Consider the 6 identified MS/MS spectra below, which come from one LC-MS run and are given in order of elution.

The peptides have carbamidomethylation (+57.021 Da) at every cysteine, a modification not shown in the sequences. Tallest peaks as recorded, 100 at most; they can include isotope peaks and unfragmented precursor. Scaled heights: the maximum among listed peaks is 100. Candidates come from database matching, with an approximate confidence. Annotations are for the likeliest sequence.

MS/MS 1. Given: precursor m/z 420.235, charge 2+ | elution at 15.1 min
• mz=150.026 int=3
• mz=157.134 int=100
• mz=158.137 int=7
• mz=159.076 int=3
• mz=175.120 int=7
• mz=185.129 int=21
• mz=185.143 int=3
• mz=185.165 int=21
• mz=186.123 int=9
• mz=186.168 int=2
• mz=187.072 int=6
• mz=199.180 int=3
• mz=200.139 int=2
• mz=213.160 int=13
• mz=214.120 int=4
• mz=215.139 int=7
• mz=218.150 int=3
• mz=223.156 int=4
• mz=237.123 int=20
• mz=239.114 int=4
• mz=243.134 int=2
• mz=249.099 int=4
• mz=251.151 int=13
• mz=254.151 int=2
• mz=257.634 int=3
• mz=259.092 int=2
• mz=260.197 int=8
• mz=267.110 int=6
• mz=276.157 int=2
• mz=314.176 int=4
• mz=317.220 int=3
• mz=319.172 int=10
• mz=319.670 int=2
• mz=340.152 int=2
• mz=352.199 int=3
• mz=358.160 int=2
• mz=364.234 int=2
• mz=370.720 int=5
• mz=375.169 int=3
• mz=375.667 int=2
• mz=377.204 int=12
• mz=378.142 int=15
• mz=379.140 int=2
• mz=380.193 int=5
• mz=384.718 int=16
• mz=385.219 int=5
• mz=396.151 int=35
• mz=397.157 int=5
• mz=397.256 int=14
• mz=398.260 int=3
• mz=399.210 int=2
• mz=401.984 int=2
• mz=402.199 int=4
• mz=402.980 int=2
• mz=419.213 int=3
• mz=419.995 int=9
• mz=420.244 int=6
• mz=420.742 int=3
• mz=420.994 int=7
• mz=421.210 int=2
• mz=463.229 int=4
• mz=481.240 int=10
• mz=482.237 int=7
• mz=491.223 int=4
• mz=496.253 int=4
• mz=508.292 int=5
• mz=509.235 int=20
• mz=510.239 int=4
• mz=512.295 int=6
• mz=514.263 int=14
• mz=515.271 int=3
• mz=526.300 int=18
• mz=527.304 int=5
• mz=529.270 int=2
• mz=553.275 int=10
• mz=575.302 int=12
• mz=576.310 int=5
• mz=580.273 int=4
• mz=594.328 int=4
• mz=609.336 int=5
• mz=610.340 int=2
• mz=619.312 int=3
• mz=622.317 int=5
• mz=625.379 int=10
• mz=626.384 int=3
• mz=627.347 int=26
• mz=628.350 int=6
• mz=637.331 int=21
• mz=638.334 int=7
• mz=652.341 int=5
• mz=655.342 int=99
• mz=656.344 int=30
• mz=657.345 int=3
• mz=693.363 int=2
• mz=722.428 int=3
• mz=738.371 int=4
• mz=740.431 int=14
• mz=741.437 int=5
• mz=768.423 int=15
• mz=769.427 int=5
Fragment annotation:
ion	m/z
y2 +IK	260.197
y3 +H	397.256
y4 +E	526.300
y5 +E	655.342
y6 +L	768.423
y6^2+	384.718
b2 +AL	185.129
b3 +E	314.176
b5 +EH	580.273
b6 +I	693.363
y4-H2O	508.292
y5-H2O	637.331
y5-H2O^2+	319.172
a2	157.134
internal LE-CO	215.139
internal HI-CO	223.156
internal EH-CO	239.114
internal LE	243.134
internal EH-H2O	249.099
internal HI	251.151
internal EE	259.092
internal EH	267.110
internal EEH-H2O	378.142
internal EHI	380.193
internal EEH	396.151
internal LEEH	509.235
a2 iso1	158.137
y5-H2O^2+ iso1	319.670
y6^2+ iso1	385.219
internal EEH iso1	397.157
y3 iso1	398.260
internal LEEH iso1	510.239
y4 iso1	527.304
y5-H2O iso1	638.334
y5 iso1	656.344
y5 iso2	657.345
y6 iso1	769.427
First choice: ALEEHIK
P(correct): 99%
Not ruled out: none
Chemical formula: C37H62N10O12
Calculated monoisotopic mass: 838.4549 Da

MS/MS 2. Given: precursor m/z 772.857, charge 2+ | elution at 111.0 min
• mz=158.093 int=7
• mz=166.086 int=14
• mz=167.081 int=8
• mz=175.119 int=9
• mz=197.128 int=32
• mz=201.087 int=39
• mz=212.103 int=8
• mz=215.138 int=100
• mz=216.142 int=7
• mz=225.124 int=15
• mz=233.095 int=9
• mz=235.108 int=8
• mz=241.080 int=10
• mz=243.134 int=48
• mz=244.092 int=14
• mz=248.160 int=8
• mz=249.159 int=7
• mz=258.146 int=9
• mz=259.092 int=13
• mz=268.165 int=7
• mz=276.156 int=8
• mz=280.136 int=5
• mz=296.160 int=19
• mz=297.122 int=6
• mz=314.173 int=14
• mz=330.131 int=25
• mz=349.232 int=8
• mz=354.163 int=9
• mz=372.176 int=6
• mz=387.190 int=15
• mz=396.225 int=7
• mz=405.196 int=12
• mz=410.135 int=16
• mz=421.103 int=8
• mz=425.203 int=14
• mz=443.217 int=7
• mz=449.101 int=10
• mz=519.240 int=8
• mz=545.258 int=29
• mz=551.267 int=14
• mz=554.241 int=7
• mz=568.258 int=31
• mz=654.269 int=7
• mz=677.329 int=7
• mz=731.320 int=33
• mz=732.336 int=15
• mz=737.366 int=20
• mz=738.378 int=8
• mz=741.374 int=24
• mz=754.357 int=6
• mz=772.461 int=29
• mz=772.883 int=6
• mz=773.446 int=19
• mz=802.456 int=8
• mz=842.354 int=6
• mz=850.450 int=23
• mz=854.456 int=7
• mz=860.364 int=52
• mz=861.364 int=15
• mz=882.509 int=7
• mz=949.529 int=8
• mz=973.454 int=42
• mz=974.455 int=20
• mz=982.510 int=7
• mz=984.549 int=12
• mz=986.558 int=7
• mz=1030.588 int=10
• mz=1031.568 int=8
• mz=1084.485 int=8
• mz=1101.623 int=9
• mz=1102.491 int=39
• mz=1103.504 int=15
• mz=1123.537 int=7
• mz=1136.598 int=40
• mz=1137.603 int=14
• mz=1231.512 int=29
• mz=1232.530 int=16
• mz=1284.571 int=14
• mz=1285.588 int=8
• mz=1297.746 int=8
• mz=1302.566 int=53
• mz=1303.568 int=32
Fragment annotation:
ion	m/z
y2 +EK	276.156
y3 +E	405.196
y4 +Y	568.258
y5 +Y	731.320
y6 +E	860.364
y7 +I	973.454
y8 +E	1102.491
y9 +E	1231.512
y10 +A	1302.566
b2 +EL	243.134
b3 +A	314.173
b4 +E	443.217
y2-H2O	258.146
y3-H2O	387.190
y6-H2O	842.354
y8-H2O	1084.485
y10-H2O	1284.571
b2-H2O	225.124
b3-H2O	296.160
b4-H2O	425.203
b5-H2O	554.241
a2	215.138
internal AE	201.087
internal EE-H2O	241.080
internal EE	259.092
internal AEE	330.131
internal EEI-H2O	354.163
internal EEI	372.176
a2 iso1	216.142
y6 iso1	861.364
y7 iso1	974.455
y8 iso1	1103.504
y10 iso1	1303.568
First choice: ELAEEIEYYEEK
P(correct): 99%
Not ruled out: none
Chemical formula: C69H101N13O27
Calculated monoisotopic mass: 1543.6930 Da

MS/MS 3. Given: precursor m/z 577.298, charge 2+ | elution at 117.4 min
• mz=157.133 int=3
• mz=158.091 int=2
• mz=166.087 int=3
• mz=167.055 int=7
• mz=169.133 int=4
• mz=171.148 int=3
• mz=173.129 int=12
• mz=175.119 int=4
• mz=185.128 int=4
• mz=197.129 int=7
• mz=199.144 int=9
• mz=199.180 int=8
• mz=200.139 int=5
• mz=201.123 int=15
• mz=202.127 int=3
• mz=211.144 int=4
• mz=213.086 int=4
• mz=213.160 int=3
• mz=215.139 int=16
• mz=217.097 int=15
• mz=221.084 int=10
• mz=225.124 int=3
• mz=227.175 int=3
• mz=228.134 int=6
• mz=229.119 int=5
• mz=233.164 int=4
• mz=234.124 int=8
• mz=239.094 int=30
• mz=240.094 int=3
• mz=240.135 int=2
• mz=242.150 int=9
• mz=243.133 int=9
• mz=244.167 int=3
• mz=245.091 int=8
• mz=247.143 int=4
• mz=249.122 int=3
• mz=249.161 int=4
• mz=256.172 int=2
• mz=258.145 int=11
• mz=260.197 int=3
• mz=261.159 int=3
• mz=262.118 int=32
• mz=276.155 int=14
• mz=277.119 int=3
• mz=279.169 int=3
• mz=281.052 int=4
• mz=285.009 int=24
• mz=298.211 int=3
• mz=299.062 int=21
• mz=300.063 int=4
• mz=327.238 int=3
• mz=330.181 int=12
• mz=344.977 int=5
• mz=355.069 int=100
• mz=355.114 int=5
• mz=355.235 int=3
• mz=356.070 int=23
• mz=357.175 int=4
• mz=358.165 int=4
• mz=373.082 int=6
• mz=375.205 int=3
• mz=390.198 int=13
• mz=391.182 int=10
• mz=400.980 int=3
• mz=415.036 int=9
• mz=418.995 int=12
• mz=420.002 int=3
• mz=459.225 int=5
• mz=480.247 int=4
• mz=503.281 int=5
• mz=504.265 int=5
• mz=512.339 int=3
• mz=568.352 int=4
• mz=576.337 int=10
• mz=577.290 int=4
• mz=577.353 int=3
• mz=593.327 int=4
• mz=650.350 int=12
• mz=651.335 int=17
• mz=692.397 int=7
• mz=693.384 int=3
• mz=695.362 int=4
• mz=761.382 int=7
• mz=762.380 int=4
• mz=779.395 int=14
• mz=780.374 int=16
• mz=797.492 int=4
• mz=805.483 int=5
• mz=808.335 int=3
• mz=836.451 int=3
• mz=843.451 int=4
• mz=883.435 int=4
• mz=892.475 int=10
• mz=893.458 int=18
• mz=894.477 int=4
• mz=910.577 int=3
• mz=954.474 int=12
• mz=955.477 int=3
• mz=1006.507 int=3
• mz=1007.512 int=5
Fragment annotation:
ion	m/z
y2 +EK	276.155
y3 +N	390.198
y4 +I	503.281
y5 +F	650.350
y6 +E	779.395
y7 +I	892.475
b2 +FN	262.118
b3 +I	375.205
y2-H2O	258.145
y6-H2O	761.382
b2-NH3	245.091
a2	234.124
y6-H2O iso1	762.380
First choice: FNIEFINEK
P(correct): 99%
Not ruled out: none
Chemical formula: C54H80N12O16
Calculated monoisotopic mass: 1152.5815 Da

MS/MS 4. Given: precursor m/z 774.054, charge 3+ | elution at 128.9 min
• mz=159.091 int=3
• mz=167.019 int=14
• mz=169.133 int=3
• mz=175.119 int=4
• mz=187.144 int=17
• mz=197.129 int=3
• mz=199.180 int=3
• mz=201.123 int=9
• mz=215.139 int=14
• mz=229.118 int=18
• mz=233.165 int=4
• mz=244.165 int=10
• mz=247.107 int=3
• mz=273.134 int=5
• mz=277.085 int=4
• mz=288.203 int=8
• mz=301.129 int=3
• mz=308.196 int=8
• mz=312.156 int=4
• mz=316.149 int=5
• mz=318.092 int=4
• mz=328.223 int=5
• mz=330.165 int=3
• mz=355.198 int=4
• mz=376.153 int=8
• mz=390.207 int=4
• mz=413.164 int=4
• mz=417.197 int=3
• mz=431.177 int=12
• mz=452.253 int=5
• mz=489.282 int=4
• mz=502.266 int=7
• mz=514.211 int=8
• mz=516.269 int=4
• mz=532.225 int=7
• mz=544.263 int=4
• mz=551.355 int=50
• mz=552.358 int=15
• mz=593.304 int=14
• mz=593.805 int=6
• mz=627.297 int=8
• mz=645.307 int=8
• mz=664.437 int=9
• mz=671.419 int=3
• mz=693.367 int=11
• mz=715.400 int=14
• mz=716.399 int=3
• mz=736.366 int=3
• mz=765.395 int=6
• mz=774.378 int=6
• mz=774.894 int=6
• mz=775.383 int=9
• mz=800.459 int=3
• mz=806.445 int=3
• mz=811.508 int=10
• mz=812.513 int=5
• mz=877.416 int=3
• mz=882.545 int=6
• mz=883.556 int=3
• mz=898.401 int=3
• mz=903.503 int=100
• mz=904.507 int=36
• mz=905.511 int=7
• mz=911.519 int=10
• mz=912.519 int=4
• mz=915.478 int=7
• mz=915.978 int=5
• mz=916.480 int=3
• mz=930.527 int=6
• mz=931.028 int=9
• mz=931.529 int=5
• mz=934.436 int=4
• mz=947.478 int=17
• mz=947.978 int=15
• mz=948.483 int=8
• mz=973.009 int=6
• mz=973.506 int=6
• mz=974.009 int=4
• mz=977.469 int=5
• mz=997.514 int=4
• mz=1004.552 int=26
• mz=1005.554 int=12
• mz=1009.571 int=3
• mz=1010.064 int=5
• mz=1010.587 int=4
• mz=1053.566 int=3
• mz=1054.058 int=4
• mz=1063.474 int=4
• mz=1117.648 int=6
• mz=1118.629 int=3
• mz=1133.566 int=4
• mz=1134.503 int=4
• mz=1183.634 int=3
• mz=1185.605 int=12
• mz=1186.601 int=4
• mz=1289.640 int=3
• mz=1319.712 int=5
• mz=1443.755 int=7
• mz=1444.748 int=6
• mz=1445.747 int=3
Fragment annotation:
ion	m/z
y2 +PK	244.165
y5 +PPL	551.355
y6 +I	664.437
y7 +F	811.508
y8 +A	882.545
y11 +GDE	1183.634
y13 +PY	1443.755
y17^2+	973.009
b2 +VE	229.118
b3 +M(ox)	376.153
b7	877.416
y16-H2O^2+	915.478
b3-CH4SO	312.156
a2	201.123
internal IPP	308.196
internal PEK	355.198
internal PEKF	502.266
y5 iso1	552.358
y7 iso1	812.513
y8 iso1	883.556
y16-H2O^2+ iso1	915.978
y16-H2O^2+ iso2	916.480
y17^2+ iso1	973.506
y17^2+ iso2	974.009
y13 iso1	1444.748
y13 iso2	1445.747
First choice: VEM(ox)PEKFPYGDEAFIPPLPK
P(correct): 99%
Not ruled out: none
Chemical formula: C110H162N22O31S
Calculated monoisotopic mass: 2319.1497 Da

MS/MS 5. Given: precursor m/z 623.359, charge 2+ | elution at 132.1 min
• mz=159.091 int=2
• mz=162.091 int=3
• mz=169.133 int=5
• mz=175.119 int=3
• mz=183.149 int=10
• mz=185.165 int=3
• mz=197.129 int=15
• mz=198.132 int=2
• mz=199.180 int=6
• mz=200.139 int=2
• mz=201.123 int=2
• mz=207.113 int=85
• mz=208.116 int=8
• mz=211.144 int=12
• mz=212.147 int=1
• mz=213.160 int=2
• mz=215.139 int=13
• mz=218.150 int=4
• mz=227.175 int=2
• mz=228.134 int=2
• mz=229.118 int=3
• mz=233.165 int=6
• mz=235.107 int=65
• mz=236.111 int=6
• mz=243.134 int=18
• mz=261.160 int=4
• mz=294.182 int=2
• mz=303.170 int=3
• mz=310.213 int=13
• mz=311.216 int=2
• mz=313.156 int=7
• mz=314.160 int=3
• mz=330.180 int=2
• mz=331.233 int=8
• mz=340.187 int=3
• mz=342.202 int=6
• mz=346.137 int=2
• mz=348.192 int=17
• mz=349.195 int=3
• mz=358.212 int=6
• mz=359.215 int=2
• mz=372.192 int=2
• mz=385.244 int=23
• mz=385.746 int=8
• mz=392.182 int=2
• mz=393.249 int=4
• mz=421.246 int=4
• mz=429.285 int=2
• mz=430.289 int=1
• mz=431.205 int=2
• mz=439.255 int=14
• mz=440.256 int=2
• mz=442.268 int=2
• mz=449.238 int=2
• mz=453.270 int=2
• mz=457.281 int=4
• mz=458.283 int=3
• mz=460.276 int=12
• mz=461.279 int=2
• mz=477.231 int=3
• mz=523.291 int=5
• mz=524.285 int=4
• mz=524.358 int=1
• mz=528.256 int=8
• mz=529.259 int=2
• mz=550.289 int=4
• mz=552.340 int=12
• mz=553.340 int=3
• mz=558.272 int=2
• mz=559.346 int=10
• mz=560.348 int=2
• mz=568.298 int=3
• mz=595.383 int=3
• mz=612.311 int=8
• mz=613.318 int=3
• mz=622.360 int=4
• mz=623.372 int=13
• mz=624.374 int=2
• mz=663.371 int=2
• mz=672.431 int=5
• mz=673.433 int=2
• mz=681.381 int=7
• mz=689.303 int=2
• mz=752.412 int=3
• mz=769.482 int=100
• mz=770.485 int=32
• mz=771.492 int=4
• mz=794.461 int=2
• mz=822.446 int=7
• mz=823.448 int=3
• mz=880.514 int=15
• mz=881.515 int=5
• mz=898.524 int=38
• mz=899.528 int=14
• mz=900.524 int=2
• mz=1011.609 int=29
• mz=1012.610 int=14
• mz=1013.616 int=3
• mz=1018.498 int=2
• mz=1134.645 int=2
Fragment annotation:
ion	m/z
y2 +AK	218.150
y3 +L	331.233
y4 +E	460.276
y5 +V	559.346
y6 +L	672.431
y7 +P	769.482
y7^2+	385.244
y8 +E	898.524
y9 +I	1011.609
b2 +SF	235.107
b3 +I	348.192
b4 +E	477.231
y2-H2O	200.139
y2-NH3	201.123
y4-H2O	442.268
y8-H2O	880.514
b3-H2O	330.180
a2	207.113
a4	449.238
internal PL-CO	183.149
internal LV-CO	185.165
internal PL	211.144
internal LV	213.160
internal IE-CO	215.139
internal VE	229.118
internal FI-CO	233.165
internal IE	243.134
internal FI	261.160
internal PLV	310.213
internal IEP	340.187
internal LVE	342.202
internal EPLV	439.255
internal IEPL	453.270
internal PLVEL	552.340
internal PLVELA	623.372
a2 iso1	208.116
internal PL iso1	212.147
b2 iso1	236.111
internal PLV iso1	311.216
b3 iso1	349.195
y7^2+ iso1	385.746
internal EPLV iso1	440.256
y4 iso1	461.279
internal PLVEL iso1	553.340
y5 iso1	560.348
internal PLVELA iso1	624.374
y6 iso1	673.433
y7 iso1	770.485
y7 iso2	771.492
y8-H2O iso1	881.515
y8 iso1	899.528
y8 iso2	900.524
y9 iso1	1012.610
y9 iso2	1013.616
First choice: SFIEPLVELAK
P(correct): 99%
Not ruled out: none
Chemical formula: C59H96N12O17
Calculated monoisotopic mass: 1244.7016 Da

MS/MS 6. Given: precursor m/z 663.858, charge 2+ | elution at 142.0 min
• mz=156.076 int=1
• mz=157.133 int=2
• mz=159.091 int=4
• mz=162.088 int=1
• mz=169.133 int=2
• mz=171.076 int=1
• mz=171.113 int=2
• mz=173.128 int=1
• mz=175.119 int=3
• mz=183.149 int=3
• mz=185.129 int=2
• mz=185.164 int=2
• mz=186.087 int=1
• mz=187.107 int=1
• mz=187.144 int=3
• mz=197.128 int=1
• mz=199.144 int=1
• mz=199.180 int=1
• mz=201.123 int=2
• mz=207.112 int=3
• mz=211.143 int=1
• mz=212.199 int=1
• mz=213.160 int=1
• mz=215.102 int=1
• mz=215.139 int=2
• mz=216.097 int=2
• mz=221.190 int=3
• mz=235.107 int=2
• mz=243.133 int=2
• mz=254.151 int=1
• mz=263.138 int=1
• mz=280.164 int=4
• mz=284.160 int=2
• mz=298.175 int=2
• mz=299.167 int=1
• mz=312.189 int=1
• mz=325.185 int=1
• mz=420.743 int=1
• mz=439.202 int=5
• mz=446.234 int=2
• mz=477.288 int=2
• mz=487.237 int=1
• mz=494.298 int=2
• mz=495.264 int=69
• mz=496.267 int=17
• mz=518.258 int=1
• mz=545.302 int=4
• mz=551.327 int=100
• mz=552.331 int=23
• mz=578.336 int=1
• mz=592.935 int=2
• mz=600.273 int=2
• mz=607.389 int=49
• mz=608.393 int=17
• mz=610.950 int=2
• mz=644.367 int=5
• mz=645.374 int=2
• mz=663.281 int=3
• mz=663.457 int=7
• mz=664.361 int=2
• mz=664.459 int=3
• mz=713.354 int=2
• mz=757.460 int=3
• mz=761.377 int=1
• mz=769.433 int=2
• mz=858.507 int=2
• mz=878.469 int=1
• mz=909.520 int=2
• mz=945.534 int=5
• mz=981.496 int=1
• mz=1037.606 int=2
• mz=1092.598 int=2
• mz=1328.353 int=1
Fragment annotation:
ion	m/z
y1 +R	175.119
y4 +VGD	446.234
y5 +V	545.302
y6 +V	644.367
y7 +L	757.460
y8 +T	858.507
y9 +S	945.534
y10 +F	1092.598
b2 +FS	235.107
a2	207.112
y6 iso1	645.374
First choice: FSFSTLVVVGDR
P(correct): 90%
Not ruled out: none
Chemical formula: C61H95N15O18
Calculated monoisotopic mass: 1325.6980 Da

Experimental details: Source organism: Aquifex aeolicus. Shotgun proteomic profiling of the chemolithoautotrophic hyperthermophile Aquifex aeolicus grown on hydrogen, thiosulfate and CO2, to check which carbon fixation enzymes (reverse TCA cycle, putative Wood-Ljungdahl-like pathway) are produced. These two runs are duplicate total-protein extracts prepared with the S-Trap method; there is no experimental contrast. Sample conditions: strain: VF5; material: cells; medium: SME mineral medium with thiosulfate under H2/CO2; time: late exponential phase; extract: total protein extract (5% SDS), S-Trap digestion. Proteins were cut into peptides with trypsin. Mass spectrometer Q Exactive, fragmentation HCD.